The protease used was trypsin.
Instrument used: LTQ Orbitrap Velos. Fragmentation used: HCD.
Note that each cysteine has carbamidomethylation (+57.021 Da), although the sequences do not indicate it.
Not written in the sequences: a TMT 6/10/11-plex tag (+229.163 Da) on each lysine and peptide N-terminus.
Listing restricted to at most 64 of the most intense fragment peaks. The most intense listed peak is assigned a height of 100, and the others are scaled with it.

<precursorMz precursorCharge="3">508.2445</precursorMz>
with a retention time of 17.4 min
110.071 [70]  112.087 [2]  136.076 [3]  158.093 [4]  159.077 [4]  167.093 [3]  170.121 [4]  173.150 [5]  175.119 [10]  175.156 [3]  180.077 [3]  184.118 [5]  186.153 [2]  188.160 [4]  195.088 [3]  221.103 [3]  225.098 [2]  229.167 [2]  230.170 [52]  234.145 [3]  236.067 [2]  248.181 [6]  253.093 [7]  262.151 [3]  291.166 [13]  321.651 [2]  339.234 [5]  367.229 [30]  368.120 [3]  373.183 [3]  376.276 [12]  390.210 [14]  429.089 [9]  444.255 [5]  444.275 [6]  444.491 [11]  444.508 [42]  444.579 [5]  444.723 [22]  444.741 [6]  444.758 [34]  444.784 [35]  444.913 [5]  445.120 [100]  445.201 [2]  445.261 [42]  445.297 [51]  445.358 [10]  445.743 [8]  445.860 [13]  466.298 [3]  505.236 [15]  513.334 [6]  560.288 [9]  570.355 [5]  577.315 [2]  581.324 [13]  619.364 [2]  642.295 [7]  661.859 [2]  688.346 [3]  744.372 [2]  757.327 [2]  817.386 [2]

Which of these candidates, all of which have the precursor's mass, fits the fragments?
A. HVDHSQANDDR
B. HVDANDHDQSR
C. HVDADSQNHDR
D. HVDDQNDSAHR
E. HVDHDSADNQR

B

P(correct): 99%
Annotation: immonium H (110.071), immonium R-NH3 (112.087), y1-NH3+ (158.093), y1+ (175.119), b1++ (184.118), cleaved tag (230.170), y2+ (262.151), b3++ (291.166), y5++ (321.651), a1+ (339.234), b1+ (367.229), int DHD (368.120), y3-NH3+ (373.183), y3+ (390.210), b2+ (466.298), y4+ (505.236), b3+ (581.324), y5+ (642.295), y6+ (757.327)